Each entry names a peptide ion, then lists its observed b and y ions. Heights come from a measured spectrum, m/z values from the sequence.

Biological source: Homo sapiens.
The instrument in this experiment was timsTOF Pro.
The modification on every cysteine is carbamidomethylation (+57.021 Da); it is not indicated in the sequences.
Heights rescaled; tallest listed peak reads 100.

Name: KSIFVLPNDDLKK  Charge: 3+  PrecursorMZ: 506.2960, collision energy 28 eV
```
216.134;47 [b2]
288.181;34 [b5++]
329.218;26 [b3]
388.292;25 [y3]
415.224;42 [y7++]
476.287;100 [b4]
503.319;33 [y4]
521.301;35 [y9++]
565.298;32 [b10++]
575.355;93 [b5]
618.346;31 [y5]
688.439;41 [b6]
732.389;42 [y6]
829.441;56 [y7]
942.525;5 [y8]
1041.594;43 [y9]
1242.673;19 [b11]
```

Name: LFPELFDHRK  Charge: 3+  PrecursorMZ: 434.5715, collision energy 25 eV
```
261.160;24 [b2]
303.214;45 [y2]
440.273;100 [y3]
472.751;43 [y7++]
521.277;62 [y8++]
555.300;15 [y4]
702.368;38 [y5]
815.452;65 [y6]
944.495;62 [y7]
```

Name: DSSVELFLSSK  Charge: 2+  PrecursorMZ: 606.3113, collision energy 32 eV
```
290.098;100 [b3]
321.177;44 [y3]
434.261;51 [y4]
581.329;43 [y5]
631.293;29 [b6]
694.413;70 [y6]
823.456;53 [y7]
922.524;35 [y8]
1009.556;20 [y9]
```

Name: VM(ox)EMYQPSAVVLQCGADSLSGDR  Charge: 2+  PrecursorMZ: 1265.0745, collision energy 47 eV
```
290.146;72 [y2]
347.167;33 [y3]
376.154;99 [b3]
434.199;100 [y4]
507.194;94 [b4]
547.283;55 [y5]
634.315;14 [y6]
670.258;65 [b5]
749.342;16 [y7]
798.316;77 [b6]
877.401;77 [y9]
1037.432;51 [y10]
1053.438;83 [b9]
1152.506;16 [b10]
1165.490;30 [y11]
1251.575;71 [b11]
1278.574;55 [y12]
1364.659;14 [b12]
1377.643;16 [y13]
```

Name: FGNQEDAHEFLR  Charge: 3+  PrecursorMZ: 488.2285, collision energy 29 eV
```
288.203;22 [y2]
319.140;30 [b3]
351.190;24 [y5++]
386.709;36 [y6++]
435.271;63 [y3]
444.222;43 [y7++]
450.186;4 [b8++]
508.743;19 [y8++]
514.707;24 [b9++]
564.314;100 [y4]
572.773;18 [y9++]
576.241;24 [b5]
658.305;33 [y11++]
691.268;17 [b6]
701.373;38 [y5]
772.410;37 [y6]
887.437;35 [y7]
1016.480;18 [y8]
1144.538;9 [y9]
```

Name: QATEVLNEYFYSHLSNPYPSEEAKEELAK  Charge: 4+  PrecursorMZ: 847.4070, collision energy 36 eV
```
200.103;61 [b2]
529.262;47 [b5]
589.319;34 [y5]
615.814;60 [y11++]
717.414;40 [y6]
802.894;59 [y14++]
848.404;100 [b14++]
1048.495;39 [b9]
1096.529;46 [y19++]
1133.568;20 [y10]
1171.042;43 [b20++]
1230.621;52 [y11]
1373.138;18 [y23++]
1490.737;31 [y13]
```

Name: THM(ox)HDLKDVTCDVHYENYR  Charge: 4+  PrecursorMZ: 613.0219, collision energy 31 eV
```
239.114;29 [b2]
319.621;45 [b5++]
338.182;10 [y2]
376.163;27 [b6++]
386.149;21 [b3]
440.211;34 [b7++]
441.199;96 [y6++]
452.225;18 [y3]
490.733;36 [y7++]
497.724;20 [b8++]
523.208;19 [b4]
547.258;53 [b9++]
581.268;42 [y4]
597.782;24 [b10++]
628.262;26 [y9++]
638.235;53 [b5]
678.786;38 [y10++]
728.320;25 [y11++]
735.311;21 [b12++]
744.331;100 [y5]
751.319;19 [b6]
784.845;25 [b13++]
785.833;39 [y12++]
849.881;20 [y13++]
879.414;4 [b7]
881.390;41 [y6]
906.423;15 [y14++]
980.458;26 [y7]
994.441;11 [b8]
1095.485;18 [y8]
1255.516;12 [y9]
1356.564;4 [y10]
```

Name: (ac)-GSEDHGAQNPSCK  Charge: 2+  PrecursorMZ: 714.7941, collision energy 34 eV
```
307.143;84 [y2]
431.141;100 [b4]
491.228;29 [y4]
568.200;14 [b5]
605.271;29 [y5]
696.258;91 [b7]
824.317;40 [b8]
861.388;15 [y8]
938.360;58 [b9]
```

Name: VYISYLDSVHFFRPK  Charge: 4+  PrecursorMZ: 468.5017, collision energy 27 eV
```
263.139;29 [b2]
376.223;32 [b3]
400.267;27 [y3]
416.235;47 [y6++]
463.255;37 [b4]
509.285;42 [y8++]
547.335;35 [y4]
566.799;63 [y9++]
623.341;47 [y10++]
694.404;100 [y5]
704.872;23 [y11++]
748.388;48 [y12++]
831.462;43 [y6]
1132.590;33 [y9]
```

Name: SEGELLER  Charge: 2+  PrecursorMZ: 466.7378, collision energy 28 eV
```
217.082;37 [b2]
274.103;26 [b3]
304.162;20 [y2]
403.146;31 [b4]
417.246;36 [y3]
516.230;26 [b5]
530.330;39 [y4]
629.314;10 [b6]
659.372;18 [y5]
716.394;100 [y6]
758.357;5 [b7]
845.436;44 [y7]
```

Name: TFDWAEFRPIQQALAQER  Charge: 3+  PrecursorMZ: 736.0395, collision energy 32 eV
```
249.123;31 [b2]
364.150;100 [b3]
432.220;32 [y3]
503.257;24 [y4]
527.243;29 [b8++]
550.230;75 [b4]
577.320;46 [y10++]
616.341;29 [y5]
621.267;25 [b5]
655.370;22 [y11++]
687.378;30 [y6]
728.905;58 [y12++]
750.309;21 [b6]
793.426;80 [y13++]
795.889;27 [b13++]
815.437;34 [y7]
828.944;98 [y14++]
921.984;100 [y15++]
943.496;4 [y8]
979.498;94 [y16++]
1053.032;19 [y17++]
1053.479;9 [b8]
1153.632;11 [y10]
```

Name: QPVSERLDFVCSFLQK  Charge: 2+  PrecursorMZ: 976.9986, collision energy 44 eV
```
275.171;73 [y2]
325.187;59 [b3]
388.255;51 [y3]
535.324;91 [y4]
541.262;35 [b5]
622.356;27 [y5]
782.387;27 [y6]
810.447;47 [b7]
881.455;54 [y7]
925.474;100 [b8]
1028.523;13 [y8]
1171.611;76 [b10]
1565.742;13 [b13]
```

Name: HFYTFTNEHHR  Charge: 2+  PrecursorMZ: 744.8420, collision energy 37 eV
```
285.135;100 [b2]
448.198;85 [b3]
449.237;67 [y3]
578.279;13 [y4]
692.322;32 [y5]
696.314;13 [b5]
940.438;82 [y7]
1041.486;72 [y8]
1204.549;55 [y9]
```

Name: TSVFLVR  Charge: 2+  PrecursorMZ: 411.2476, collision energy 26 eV
```
274.187;31 [y2]
387.271;40 [y3]
534.340;100 [y4]
633.408;60 [y5]
720.440;58 [y6]
```